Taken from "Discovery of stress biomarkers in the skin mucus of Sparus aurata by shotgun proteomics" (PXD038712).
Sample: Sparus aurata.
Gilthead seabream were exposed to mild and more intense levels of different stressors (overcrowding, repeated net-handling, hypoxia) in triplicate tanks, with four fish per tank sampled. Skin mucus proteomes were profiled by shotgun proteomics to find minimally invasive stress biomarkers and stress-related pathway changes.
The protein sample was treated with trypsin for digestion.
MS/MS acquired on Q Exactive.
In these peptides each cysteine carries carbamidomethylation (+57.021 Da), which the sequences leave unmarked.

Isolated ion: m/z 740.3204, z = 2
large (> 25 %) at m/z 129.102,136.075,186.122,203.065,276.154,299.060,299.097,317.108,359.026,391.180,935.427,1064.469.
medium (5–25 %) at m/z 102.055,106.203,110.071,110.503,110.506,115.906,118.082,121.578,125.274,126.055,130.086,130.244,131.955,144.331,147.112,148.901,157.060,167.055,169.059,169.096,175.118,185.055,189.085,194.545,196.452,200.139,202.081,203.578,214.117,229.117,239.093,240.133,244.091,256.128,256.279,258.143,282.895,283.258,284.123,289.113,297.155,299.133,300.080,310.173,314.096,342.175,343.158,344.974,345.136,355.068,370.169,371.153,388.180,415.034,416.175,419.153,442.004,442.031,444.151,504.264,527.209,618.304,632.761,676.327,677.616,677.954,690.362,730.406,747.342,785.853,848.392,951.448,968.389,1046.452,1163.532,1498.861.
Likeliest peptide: DSNVESTENIDEK, strong
Molecular formula: C58H94N16O29
Explained intensity: 58%
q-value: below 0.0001
Measured neutral mass: 1478.626 Da
Residues the ladder does not order: D1-S2
Peak identities:
147.112 y1
276.154 y2
391.180 y3
504.264 y4
618.304 y5
747.342 y6
848.392 y7
935.427 y8
1064.469 y9
1163.532 y10
203.065 b2
317.108 b3
416.175 b4
129.102 y1-H2O
130.086 y1-NH3
258.143 y2-H2O
1046.452 y9-H2O
185.055 b2-H2O
299.097 b3-H2O
300.080 b3-NH3
527.209 b5-H2O
289.113 a3
388.180 a4
186.122 int. NV-CO
189.085 int. ST
202.081 int. SN
214.117 int. NV
229.117 int. VE
244.091 int. EN
343.158 int. NVE
345.136 int. TEN
102.055 immonium E